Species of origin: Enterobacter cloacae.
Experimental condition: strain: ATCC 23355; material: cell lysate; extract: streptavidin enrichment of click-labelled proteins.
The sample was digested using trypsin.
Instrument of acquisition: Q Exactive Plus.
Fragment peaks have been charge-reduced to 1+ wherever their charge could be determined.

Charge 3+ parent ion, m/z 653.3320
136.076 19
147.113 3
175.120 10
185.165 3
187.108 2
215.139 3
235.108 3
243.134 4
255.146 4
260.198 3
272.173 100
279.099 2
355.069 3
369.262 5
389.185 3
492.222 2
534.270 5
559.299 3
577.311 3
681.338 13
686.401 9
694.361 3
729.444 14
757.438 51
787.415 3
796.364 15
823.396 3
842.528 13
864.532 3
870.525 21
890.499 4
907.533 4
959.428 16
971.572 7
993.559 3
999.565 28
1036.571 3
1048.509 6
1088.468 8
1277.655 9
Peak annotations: y2 at 272.173 | b7 at 757.438 | b9 at 999.565 | b8 at 870.525 | imm(Y) at 136.076 | y7 at 959.428 | y6 at 796.364 | a7 at 729.444 | y5 at 681.338 | a8 at 842.528 | y1 at 175.120 | b6 at 686.401 | b11 at 1277.655 | y8 at 1088.468 | a9 at 971.572 | b3 at 369.262 | y4 at 534.270 | internal-IE at 243.134 | y2-NH3 at 255.146 | internal-IE-CO at 215.139 | internal-YA at 235.108 | internal-PGYA at 389.185 | a2 at 185.165 | internal-YD at 279.099
Ranking:
- IVRPGYAIEYDFFDPR (prob. 99%)
Modifications: none
Elemental formula: C93H132N22O25
Bond coverage: 10 of 15
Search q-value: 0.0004
Observed mass: 1956.974 Da
Residues whose order the peaks leave open: I1-R3, P4-Y6, F13-D14